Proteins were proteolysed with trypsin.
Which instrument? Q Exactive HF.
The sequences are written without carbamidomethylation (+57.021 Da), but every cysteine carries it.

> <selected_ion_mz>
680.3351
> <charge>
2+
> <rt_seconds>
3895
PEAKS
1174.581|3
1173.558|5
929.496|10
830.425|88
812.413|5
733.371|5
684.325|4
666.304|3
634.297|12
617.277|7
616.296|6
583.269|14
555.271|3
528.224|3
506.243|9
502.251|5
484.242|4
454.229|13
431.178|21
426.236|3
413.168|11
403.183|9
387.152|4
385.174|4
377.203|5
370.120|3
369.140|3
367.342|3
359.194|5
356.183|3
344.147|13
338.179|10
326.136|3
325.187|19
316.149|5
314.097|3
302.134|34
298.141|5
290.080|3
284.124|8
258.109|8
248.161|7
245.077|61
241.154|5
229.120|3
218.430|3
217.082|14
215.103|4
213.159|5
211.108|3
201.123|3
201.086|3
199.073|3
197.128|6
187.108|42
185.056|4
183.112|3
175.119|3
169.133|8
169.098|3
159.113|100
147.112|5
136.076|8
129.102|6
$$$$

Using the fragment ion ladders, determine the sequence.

The precursor, m/z 680.3351 with charge state 2+, has neutral mass 1358.656 Da.

y ladder from the C-terminus, baseline water + proton = 19.018:
y1 147.112: +128.094 = K
y2 248.161: +101.049 = T
y3 377.203: +129.042 = E
y4 506.243: +129.040 = E
y5 634.297: +128.054 = Q
y6 733.371: +99.074 = V
y7 830.425: +97.054 = P
y8 929.496: +99.071 = V
y10 1173.558: +244.062 = a gap that may be D + E (this step gives no order)
From the final y ion to the whole peptide (MH+): 186.10 = a gap that may be S + V (this step gives no order)

Reading from the N-terminal end, the b series starts at a proton (1.007):
b2 187.108: +186.101 = a gap that may be S + V (this step gives no order)
b3 302.134: +115.026 = D
b4 431.178: +129.044 = E

So far the sequence reads <gap 186.101>DEVPVQEETK, with masses in place of the unread parts.

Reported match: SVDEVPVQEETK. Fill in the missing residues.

The gap of 186.101 is SV, calculated 186.100.
The peptide's calculated mass is 1358.657 Da.

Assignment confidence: 99%
Assignments: 129.102 is y1-H2O; 147.112 is y1; 159.113 is a2; 169.098 is b2-H2O; 169.133 is internal VP-CO; 187.108 is b2; 197.128 is internal VP; 201.123 is internal EV-CO; 211.108 is internal EV-H2O; 215.103 is internal VD; 217.082 is internal DE-CO; 229.120 is internal EV; 245.077 is internal DE; 248.161 is y2; 258.109 is internal QE; 284.124 is b3-H2O; 302.134 is b3; 325.187 is internal PVQ; 326.136 is internal VDE-H2O; 344.147 is internal VDE; 359.194 is y3-H2O; 369.140 is internal QEE-H2O; 377.203 is y3; 387.152 is internal QEE; 403.183 is a4; 413.168 is b4-H2O; 431.178 is b4; 454.229 is internal PVQE; 506.243 is y4; 583.269 is internal PVQEE; 616.296 is y5-H2O; 617.277 is y5-NH3; 634.297 is y5; 733.371 is y6; 812.413 is y7-H2O; 830.425 is y7; 929.496 is y8; 1173.558 is y10